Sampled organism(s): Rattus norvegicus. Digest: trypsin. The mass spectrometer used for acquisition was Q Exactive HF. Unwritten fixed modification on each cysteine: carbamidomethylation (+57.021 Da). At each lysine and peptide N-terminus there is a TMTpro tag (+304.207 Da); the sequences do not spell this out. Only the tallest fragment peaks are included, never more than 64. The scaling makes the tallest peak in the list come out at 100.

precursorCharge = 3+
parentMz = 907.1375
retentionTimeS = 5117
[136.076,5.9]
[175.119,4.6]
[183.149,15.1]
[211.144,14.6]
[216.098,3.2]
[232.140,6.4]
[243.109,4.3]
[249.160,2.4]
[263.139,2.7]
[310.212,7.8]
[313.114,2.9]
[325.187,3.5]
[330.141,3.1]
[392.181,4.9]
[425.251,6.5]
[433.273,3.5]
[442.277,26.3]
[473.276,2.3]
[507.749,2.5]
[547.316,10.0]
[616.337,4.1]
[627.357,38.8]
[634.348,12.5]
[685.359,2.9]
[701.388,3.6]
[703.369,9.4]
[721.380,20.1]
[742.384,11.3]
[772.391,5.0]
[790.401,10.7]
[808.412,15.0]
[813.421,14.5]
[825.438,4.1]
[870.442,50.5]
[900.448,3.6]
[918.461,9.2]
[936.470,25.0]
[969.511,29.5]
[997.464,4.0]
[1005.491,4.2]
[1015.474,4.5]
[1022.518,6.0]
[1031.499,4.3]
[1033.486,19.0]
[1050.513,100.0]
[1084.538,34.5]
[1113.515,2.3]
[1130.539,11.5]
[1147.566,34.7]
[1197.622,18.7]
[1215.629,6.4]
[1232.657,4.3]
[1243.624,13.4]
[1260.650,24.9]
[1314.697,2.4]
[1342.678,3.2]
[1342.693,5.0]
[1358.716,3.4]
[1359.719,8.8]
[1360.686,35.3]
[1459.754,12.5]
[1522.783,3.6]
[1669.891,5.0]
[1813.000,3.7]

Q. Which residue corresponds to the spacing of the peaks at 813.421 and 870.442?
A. The spacing of 57.021 matches glycine (G), whose residue mass is 57.021.

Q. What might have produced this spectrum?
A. GANSSSQNPLVYLDVGADGQPLGR (99%)

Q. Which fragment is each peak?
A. y(1)+ 175.119, y(2)+ 232.140, y(4)+ 442.277, y(6)+ 627.357, y(7)+ 742.384, y(8)+ 813.421, y(9)+ 870.442, y(10)+ 969.511, y(11)+ 1084.538, y(12)+ 1197.622, y(13)+ 1360.686, y(14)+ 1459.754, y(16)+ 1669.891, b(2)+ 433.273, b(3)+ 547.316, b(4)+ 634.348, b(5)+ 721.380, b(6)+ 808.412, b(7)+ 936.470, b(8)+ 1050.513, b(9)+ 1147.566, b(10)+ 1260.650, b(11)+ 1359.719, b(12)+ 1522.783, y(4)-NH3+ 425.251, y(13)-H2O+ 1342.678, b(4)-H2O+ 616.337, b(5)-H2O+ 703.369, b(6)-H2O+ 790.401, b(7)-H2O+ 918.461, b(8)-NH3+ 1033.486, b(9)-NH3+ 1130.539, b(10)-NH3+ 1243.624, b(11)-NH3+ 1342.693, a(8)+ 1022.518, a(10)+ 1232.657, internal-PL-CO 183.149, internal-PL 211.144, internal-SQ 216.098, internal-QN 243.109, internal-VY 263.139, internal-PLV 310.212, internal-NPL 325.187, internal-SQN 330.141, internal-YLD 392.181, internal-PLVY 473.276, internal-PLVYLD 701.388, imm Y 136.076

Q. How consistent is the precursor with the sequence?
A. theoretical_mz=907.1372; error=+0.3 ppm.

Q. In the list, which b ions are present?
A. b2, b3, b4, b5, b6, b7, b8, b9, b10, b11 and b12.

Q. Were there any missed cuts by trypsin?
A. There are none.